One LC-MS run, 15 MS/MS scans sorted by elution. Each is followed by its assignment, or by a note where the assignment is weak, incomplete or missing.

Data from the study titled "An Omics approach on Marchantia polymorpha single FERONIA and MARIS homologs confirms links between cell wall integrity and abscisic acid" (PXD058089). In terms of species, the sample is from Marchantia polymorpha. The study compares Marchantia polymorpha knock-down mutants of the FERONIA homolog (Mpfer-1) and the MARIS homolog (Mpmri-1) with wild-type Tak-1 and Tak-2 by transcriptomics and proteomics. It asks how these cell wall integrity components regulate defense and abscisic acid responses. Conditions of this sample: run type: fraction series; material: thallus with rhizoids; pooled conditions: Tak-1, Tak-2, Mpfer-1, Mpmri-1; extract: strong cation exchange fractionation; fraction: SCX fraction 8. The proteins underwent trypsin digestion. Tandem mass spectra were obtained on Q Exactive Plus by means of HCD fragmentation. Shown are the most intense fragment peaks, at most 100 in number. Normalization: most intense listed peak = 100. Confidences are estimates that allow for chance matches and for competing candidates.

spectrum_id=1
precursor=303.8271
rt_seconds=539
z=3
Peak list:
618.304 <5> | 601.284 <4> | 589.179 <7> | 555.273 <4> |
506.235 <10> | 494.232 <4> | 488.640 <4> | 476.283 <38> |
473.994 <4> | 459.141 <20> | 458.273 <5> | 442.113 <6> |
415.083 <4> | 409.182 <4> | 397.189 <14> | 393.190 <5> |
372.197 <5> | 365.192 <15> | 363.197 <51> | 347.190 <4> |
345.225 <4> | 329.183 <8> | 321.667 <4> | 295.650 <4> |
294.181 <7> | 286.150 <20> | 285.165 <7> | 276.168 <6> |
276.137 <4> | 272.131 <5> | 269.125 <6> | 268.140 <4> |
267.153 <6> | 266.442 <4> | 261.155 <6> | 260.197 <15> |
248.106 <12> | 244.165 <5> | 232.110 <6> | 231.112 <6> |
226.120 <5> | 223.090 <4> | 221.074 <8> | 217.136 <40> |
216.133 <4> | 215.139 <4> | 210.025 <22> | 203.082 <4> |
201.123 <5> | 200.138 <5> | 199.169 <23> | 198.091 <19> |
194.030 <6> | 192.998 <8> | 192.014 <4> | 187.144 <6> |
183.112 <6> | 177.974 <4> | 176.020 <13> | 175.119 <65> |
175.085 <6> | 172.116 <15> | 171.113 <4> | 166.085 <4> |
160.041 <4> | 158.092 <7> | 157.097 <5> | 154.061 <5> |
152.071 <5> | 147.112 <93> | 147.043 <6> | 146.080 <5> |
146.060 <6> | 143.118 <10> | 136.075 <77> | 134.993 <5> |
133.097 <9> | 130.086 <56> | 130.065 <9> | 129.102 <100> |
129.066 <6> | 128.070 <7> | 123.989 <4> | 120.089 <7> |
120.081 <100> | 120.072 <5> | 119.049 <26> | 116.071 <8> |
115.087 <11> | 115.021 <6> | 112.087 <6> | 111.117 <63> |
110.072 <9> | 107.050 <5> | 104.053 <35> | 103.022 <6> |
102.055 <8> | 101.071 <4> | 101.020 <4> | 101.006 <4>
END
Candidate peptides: none found
Measured neutral mass: 908.459 Da

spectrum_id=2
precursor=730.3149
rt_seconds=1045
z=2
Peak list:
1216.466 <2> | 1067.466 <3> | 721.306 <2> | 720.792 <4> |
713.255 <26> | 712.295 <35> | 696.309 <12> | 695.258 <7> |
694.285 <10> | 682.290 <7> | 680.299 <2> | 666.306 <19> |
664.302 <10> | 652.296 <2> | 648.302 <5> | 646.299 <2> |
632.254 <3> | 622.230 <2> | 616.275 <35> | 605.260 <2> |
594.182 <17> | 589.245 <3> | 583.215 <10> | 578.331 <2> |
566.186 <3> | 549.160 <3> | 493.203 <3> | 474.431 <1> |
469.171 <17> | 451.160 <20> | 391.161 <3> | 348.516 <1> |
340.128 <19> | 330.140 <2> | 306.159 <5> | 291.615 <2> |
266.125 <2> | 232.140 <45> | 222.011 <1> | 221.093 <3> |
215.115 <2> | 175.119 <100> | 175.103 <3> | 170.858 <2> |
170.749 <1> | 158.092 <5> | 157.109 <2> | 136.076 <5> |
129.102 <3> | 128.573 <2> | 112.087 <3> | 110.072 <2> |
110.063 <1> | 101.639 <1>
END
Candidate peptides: unknown
Measured neutral mass: 1458.615 Da

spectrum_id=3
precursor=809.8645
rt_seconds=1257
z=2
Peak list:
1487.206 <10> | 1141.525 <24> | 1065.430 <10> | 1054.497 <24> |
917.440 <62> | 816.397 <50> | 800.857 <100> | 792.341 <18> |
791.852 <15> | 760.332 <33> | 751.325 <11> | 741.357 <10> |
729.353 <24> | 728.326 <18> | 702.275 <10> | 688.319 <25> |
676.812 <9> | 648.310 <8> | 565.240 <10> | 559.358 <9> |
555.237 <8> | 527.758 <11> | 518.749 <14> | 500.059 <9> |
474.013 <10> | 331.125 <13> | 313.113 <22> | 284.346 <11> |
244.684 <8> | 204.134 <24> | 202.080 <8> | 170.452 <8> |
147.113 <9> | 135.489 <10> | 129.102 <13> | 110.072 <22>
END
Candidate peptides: not identified
Measured neutral mass: 1617.714 Da

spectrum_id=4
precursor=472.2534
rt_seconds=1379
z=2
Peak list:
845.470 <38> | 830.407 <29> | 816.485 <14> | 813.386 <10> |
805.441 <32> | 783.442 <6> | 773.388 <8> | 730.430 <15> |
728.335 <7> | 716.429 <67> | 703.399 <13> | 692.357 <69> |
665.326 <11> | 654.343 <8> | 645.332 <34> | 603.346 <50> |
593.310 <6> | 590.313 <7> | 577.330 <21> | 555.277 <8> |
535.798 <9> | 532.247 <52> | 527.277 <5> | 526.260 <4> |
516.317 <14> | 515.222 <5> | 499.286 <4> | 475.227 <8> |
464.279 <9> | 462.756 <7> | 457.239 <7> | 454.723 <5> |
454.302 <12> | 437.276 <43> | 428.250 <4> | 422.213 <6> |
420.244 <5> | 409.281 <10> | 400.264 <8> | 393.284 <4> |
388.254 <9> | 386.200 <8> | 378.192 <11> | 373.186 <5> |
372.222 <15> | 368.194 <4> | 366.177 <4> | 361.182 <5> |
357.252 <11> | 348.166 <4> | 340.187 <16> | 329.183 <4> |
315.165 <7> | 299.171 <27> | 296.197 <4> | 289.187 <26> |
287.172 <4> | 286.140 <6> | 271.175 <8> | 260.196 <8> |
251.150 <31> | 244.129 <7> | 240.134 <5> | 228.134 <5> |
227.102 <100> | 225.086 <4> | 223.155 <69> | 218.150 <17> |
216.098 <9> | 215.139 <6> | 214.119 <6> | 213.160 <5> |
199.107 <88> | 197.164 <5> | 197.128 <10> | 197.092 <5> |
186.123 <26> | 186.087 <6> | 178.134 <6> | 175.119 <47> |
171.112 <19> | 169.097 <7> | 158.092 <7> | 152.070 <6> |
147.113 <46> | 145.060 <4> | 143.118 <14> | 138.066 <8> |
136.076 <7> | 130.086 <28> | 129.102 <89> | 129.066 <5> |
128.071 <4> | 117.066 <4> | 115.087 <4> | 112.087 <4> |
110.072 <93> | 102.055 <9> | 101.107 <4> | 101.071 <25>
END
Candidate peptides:
1. LGQLGNGER | almost certain, 98%
Formula: C38H66N14O14
Backbone bonds with an ion: 7 of 8
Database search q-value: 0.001
Measured neutral mass: 942.492 Da
Peak assignments: {"175.119": "y1", "361.182": "y3", "475.227": "y4", "532.247": "y5", "645.332": "y6", "773.388": "y7", "830.407": "y8", "171.112": "b2", "299.171": "b3", "158.092": "y1-NH3", "515.222": "y5-NH3", "378.192": "y7-H2O++", "813.386": "y8-NH3", "143.118": "a2", "271.175": "a3", "101.071": "imm Q", "102.055": "imm E", "112.087": "imm R-NH3"}

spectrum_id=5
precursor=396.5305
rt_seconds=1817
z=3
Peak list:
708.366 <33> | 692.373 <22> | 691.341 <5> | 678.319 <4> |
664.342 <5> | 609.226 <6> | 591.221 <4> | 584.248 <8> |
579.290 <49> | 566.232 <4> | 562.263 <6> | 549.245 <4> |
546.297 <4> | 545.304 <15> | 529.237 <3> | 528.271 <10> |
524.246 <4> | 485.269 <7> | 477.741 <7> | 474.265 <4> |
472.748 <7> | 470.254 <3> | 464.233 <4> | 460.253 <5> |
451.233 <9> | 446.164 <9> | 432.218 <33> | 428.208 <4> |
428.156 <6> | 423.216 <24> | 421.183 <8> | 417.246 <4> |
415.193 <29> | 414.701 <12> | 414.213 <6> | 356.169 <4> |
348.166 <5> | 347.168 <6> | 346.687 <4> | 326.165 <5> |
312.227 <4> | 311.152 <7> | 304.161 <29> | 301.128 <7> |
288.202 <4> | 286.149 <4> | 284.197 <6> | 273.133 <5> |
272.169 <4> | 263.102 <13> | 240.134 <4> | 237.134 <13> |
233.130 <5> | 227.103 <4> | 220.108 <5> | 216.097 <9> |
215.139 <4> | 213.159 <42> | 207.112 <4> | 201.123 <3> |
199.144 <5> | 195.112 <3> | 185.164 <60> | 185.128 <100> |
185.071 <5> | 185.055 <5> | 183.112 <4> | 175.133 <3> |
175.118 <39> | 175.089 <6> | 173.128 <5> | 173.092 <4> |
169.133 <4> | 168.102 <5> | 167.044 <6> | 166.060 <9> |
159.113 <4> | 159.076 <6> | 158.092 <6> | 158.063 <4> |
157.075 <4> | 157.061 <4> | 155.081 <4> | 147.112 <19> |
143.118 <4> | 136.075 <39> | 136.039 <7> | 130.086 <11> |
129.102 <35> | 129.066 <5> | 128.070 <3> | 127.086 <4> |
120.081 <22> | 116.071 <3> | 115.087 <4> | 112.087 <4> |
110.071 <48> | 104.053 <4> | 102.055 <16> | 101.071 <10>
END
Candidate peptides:
1. NEVHYLQER | almost certain, 99%
Formula: C51H78N16O17
Backbone bonds with an ion: 7 of 8
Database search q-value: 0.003
Measured neutral mass: 1186.570 Da
Peak assignments: {"175.118": "y1", "304.161": "y2", "432.218": "y3", "545.304": "y4", "708.366": "y5", "423.216": "y6++", "472.748": "y7++", "158.092": "y1-NH3", "286.149": "y2-H2O", "415.193": "y3-NH3", "528.271": "y4-NH3", "691.341": "y5-NH3", "414.701": "y6-NH3++", "464.233": "y7-NH3++", "216.097": "a2", "414.213": "int. HYL", "529.237": "int. EVHY", "101.071": "imm Q", "102.055": "imm E", "110.071": "imm H", "112.087": "imm R-NH3", "136.075": "imm Y"}

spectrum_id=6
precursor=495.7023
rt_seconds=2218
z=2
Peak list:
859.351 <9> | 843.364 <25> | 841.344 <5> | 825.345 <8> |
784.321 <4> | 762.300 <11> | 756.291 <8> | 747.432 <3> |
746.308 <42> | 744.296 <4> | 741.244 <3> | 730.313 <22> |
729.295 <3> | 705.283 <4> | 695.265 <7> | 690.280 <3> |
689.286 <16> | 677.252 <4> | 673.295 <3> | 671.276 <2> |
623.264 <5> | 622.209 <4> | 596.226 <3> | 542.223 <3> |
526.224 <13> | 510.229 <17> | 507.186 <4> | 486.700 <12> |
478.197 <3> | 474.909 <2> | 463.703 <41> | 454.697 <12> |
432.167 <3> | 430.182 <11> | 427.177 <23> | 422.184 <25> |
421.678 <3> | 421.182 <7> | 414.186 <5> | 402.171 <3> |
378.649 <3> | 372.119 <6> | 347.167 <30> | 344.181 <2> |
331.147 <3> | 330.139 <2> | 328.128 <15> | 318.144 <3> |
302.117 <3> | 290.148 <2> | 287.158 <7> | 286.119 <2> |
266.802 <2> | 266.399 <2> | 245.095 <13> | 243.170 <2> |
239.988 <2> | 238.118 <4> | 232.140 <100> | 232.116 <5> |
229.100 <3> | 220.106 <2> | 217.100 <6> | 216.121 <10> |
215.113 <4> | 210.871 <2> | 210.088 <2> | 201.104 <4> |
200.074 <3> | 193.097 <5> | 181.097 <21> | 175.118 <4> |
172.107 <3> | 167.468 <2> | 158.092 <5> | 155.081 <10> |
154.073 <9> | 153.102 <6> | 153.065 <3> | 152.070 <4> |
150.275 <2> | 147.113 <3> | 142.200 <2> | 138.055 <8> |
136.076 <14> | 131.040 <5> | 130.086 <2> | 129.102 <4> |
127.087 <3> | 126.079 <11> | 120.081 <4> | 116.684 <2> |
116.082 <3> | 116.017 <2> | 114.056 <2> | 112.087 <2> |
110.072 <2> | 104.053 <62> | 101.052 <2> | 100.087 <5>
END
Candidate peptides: no peptide assigned
Measured neutral mass: 989.390 Da

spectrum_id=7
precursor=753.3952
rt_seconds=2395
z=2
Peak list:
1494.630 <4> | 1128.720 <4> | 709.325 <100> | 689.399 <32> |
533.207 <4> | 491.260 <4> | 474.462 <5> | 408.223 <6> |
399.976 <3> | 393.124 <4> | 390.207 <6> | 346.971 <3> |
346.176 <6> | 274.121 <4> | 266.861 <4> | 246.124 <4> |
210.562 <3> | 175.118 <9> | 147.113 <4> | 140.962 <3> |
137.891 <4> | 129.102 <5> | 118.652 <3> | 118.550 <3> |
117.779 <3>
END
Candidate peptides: unassigned
Measured neutral mass: 1504.776 Da

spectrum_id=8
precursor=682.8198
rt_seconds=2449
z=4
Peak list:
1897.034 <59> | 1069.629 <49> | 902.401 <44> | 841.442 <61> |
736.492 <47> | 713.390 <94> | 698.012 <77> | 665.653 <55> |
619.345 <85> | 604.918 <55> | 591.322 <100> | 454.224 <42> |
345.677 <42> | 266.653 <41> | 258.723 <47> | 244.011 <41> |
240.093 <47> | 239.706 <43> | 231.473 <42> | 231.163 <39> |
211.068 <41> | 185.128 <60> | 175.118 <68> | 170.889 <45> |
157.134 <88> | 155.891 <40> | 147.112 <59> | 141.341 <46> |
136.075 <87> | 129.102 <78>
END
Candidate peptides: not identified
Measured neutral mass: 2727.250 Da

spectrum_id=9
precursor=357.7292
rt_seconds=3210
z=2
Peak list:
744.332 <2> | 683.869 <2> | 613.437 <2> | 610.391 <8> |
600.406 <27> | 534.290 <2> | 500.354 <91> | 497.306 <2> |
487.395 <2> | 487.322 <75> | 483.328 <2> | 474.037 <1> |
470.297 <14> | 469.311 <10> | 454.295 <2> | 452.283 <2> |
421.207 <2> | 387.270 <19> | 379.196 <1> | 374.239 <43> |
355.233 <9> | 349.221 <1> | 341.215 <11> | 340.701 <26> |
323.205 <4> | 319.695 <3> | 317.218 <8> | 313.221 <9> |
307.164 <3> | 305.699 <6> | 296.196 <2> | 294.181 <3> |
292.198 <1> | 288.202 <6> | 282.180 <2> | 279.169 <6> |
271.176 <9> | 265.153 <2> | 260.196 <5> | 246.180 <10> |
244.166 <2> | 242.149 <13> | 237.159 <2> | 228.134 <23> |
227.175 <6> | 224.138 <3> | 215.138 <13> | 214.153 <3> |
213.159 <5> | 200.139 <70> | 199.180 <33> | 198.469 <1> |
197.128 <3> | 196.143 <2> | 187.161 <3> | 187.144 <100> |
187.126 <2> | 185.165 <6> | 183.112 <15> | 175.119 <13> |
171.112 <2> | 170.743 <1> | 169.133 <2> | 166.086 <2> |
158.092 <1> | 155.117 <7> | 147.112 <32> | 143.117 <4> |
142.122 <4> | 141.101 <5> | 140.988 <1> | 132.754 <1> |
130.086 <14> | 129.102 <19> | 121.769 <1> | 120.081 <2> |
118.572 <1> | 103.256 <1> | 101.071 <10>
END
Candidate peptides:
1. NLLGGLK | highly likely, 95%
Formula: C32H59N9O9
Backbone bonds with an ion: 6 of 6
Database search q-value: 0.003
Measured neutral mass: 713.444 Da
Peak assignments: {"147.112": "y1", "260.196": "y2", "317.218": "y3", "374.239": "y4", "487.322": "y5", "244.166": "y5++", "600.406": "y6", "228.134": "b2", "341.215": "b3", "129.102": "y1-H2O", "130.086": "y1-NH3", "470.297": "y5-NH3", "323.205": "b3-H2O", "200.139": "a2", "313.221": "a3"}

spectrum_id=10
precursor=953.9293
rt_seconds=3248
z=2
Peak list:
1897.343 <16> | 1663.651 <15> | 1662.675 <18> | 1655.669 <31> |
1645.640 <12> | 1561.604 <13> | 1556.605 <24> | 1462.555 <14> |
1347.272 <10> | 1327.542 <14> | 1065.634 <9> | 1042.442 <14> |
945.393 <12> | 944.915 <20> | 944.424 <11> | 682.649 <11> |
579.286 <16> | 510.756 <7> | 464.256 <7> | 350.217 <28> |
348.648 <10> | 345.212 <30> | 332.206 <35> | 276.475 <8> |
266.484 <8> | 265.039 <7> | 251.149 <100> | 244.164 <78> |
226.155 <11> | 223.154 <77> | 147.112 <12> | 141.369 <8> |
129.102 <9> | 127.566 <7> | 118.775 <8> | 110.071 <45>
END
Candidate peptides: unassigned
Measured neutral mass: 1905.844 Da

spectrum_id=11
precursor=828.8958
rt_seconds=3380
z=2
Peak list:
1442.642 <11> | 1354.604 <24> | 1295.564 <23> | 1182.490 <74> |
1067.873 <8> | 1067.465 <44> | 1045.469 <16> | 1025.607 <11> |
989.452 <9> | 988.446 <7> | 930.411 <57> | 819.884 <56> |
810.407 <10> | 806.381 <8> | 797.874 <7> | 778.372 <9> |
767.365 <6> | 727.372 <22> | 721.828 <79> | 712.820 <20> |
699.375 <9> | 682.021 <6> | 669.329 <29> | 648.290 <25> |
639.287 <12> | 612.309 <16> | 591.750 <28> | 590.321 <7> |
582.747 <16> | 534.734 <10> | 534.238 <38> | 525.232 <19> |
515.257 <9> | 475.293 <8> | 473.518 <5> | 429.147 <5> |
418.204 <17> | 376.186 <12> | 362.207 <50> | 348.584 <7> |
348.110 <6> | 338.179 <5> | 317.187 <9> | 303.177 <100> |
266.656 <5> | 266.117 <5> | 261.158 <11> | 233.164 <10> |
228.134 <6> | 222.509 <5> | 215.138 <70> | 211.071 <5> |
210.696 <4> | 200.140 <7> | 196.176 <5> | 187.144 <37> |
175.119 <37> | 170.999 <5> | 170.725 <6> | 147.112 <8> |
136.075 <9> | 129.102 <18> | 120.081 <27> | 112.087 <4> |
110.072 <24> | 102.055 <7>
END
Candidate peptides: no confident match
Measured neutral mass: 1655.777 Da

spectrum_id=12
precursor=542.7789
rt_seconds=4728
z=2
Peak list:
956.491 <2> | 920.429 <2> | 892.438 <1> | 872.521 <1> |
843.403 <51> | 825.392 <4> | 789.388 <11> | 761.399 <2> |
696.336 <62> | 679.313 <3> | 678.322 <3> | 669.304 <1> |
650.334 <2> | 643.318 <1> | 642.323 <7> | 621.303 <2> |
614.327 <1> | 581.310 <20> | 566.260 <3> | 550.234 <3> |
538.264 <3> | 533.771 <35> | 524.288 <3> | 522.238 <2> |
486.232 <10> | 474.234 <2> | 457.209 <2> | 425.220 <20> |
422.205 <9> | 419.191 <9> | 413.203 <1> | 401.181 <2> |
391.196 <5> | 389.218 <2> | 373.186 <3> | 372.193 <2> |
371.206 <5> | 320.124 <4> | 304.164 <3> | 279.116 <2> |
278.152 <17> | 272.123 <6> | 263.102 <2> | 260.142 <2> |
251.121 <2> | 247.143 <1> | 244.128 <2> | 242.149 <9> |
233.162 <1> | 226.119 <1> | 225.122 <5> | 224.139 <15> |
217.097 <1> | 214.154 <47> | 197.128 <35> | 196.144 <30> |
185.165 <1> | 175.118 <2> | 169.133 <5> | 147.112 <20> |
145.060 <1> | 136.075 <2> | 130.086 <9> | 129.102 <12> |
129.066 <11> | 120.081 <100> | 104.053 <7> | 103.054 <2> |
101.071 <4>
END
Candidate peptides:
1. QISSNHRDK | more likely than not, 65%
2. something else | less likely, 35%
Measured neutral mass: 1083.543 Da
Peak assignments: {"147.112": "y1", "278.152": "y4++", "843.403": "y7", "422.205": "y7++", "956.491": "y8", "242.149": "b2", "129.102": "y1-H2O", "130.086": "y1-NH3", "244.128": "y2-H2O", "825.392": "y7-H2O", "413.203": "y7-H2O++", "224.139": "b2-H2O", "225.122": "b2-NH3", "920.429": "b8-H2O", "101.071": "a1", "214.154": "a2", "533.771": "parent-H2O++"}

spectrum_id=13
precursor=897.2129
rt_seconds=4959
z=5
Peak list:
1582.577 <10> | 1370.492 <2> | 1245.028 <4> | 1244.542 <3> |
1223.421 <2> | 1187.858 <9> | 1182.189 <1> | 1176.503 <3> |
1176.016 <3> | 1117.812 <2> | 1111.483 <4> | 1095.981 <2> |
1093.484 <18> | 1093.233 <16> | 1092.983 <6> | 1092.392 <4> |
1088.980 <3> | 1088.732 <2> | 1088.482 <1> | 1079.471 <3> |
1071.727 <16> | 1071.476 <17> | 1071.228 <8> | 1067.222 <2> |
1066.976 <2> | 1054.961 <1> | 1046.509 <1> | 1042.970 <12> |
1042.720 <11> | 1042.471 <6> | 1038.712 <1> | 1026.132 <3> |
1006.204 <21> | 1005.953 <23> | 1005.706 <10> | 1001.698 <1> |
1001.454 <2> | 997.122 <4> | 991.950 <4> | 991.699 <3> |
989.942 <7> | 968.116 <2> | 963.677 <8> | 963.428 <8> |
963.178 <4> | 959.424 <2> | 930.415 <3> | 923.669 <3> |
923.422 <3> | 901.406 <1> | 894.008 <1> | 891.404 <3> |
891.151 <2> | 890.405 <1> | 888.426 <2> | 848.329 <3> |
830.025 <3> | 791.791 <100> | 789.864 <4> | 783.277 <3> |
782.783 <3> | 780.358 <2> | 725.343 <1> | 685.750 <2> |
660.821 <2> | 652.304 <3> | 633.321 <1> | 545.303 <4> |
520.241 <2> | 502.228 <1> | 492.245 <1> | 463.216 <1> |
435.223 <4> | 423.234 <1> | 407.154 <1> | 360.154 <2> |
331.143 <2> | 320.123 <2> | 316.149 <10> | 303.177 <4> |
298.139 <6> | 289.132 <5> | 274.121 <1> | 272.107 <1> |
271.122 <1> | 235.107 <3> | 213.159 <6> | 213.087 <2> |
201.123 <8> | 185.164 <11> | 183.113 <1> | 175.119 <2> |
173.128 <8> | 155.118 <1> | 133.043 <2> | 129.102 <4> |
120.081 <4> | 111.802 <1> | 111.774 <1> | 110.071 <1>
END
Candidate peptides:
1. LSDFGLC[+57.0215]KPLDC[+57.0215]SSLSTLHENEPSTDEEFREPMDIEQR | almost certain, 99%
Formula: C188H293N51O70S3
Backbone bonds with an ion: 23 of 37
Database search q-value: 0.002
Measured neutral mass: 4481.028 Da
Peak assignments: {"175.119": "y1", "303.177": "y2", "545.303": "y4", "888.426": "y7", "660.821": "y10++", "725.343": "y11++", "789.864": "y12++", "989.942": "y16++", "1111.483": "y18++", "1176.016": "y19++", "1244.542": "y20++", "830.025": "y20+++", "901.406": "y22+++", "968.116": "y24+++", "997.122": "y25+++", "1026.132": "y26+++", "1079.471": "y27+++", "1117.812": "y28+++", "1187.858": "y30+++", "201.123": "b2", "316.149": "b3", "463.216": "b4", "520.241": "b5", "633.321": "b6", "652.304": "y10-NH3++", "183.113": "b2-H2O", "298.139": "b3-H2O", "502.228": "b5-H2O", "173.128": "a2", "435.223": "a4", "492.245": "a5", "320.123": "int. DFG", "331.143": "int. GLC[+57.0215]", "407.154": "int. SDFG", "110.071": "imm H", "120.081": "imm F", "133.043": "imm C(cam)"}

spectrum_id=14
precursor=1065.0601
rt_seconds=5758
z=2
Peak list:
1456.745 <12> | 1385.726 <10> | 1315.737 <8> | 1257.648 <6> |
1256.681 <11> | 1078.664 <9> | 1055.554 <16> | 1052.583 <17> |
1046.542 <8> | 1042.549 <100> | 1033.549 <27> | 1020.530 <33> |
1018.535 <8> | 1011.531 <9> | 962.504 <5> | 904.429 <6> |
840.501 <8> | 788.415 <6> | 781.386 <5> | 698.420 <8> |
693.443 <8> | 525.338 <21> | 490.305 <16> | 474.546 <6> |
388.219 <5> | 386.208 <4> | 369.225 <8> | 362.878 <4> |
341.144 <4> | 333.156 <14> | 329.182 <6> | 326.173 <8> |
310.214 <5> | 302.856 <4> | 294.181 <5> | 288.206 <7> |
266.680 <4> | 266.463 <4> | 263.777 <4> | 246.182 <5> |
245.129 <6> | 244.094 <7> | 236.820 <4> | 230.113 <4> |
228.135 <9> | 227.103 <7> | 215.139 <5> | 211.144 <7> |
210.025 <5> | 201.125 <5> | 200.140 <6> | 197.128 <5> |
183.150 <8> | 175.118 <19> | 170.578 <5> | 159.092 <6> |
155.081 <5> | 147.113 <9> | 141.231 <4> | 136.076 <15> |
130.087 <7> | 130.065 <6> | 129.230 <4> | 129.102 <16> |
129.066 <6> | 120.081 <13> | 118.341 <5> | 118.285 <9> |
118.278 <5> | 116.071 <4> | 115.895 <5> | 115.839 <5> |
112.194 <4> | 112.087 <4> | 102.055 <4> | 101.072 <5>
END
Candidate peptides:
1. FNAINLAEGFPDFPAPPAIK | highly likely, 90%
Formula: C102H149N23O27
Backbone bonds with an ion: 9 of 19
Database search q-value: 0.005
Measured neutral mass: 2128.106 Da
Peak assignments: {"147.113": "y1", "525.338": "y5", "693.443": "y7", "840.501": "y8", "1052.583": "y10", "1256.681": "y12", "1385.726": "y13", "1456.745": "y14", "333.156": "b3", "129.102": "y1-H2O", "130.087": "y1-NH3", "102.055": "imm E", "120.081": "imm F"}

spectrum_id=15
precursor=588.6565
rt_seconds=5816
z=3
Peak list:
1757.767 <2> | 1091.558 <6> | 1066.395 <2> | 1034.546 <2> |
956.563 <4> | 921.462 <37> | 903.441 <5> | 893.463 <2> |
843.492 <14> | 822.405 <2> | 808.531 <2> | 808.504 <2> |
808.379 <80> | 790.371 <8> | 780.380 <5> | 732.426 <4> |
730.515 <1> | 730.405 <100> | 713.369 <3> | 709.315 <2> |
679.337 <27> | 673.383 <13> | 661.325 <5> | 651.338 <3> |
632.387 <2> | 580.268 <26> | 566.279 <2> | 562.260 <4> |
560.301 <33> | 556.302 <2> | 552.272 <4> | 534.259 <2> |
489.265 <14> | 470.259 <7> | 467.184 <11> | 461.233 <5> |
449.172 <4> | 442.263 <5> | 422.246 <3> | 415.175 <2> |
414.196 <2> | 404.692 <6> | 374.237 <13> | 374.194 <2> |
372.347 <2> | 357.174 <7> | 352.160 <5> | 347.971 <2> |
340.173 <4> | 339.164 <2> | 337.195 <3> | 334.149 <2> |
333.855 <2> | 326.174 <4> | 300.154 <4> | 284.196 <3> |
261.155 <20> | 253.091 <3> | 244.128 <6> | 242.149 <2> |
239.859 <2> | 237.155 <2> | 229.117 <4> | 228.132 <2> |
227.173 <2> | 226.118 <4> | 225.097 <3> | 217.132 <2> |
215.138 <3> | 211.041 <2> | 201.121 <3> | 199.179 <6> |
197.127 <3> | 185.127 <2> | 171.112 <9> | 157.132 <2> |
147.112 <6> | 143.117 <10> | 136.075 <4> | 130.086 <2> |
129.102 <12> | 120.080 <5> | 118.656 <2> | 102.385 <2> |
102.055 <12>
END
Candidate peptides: no peptide assigned
Measured neutral mass: 1762.948 Da